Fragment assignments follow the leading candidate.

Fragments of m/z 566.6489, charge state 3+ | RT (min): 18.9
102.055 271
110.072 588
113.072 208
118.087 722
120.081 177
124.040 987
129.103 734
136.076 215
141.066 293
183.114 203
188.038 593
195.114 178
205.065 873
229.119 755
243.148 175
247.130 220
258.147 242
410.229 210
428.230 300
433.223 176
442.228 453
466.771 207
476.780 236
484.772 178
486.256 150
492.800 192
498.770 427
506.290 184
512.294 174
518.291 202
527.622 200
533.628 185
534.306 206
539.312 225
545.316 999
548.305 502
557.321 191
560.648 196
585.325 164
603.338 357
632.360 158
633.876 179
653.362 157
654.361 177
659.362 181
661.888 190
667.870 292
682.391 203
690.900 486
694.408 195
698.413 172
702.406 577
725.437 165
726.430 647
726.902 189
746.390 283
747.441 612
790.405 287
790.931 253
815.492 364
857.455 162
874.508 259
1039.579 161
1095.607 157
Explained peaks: 118.087 is y1; 247.130 is y2; 603.338 is y5; 702.406 is y6; 815.492 is y7; 476.780 is y8++; 1039.579 is y9; 633.876 is y11++; 690.900 is y12++; 747.441 is y13++; 205.065 is b2; 659.362 is b6; 746.390 is b7; 442.228 is b8++; 498.770 is b9++; 1095.607 is b10; 548.305 is b10++; 661.888 is b12++; 790.931 is b14++; 229.119 is y2-H2O; 585.325 is y5-H2O; 682.391 is y12-NH3++; 141.066 is b2-CH4SO; 433.223 is b8-H2O++; 545.316 is precursor-CH4SO+++; 560.648 is precursor-H2O+++; 243.148 is int. NK; 486.256 is int. KVEE; 102.055 is E immonium; 110.072 is H immonium
Top hit: GM[Oxidation]INKVSHLVKVEEV (prob. 0.99)
Theoretical neutral mass: 1696.9182 Da
Error: +3.9 ppm
Bond coverage: 11 of 14
Protein: Large ribosomal subunit protein uL30 (rpmD, A0A1M6G9H4)
Protein positions: 45-59
Observed mass: 1696.925 Da
Stretches of unproven order: G1-M2, K5-V6, K11-V12

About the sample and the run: The sample is from Desulfofundulus sp. TPOSR. Digestion was done with trypsin. The peptide ions were fragmented by HCD; the mass spectrometer was Orbitrap Exploris 480.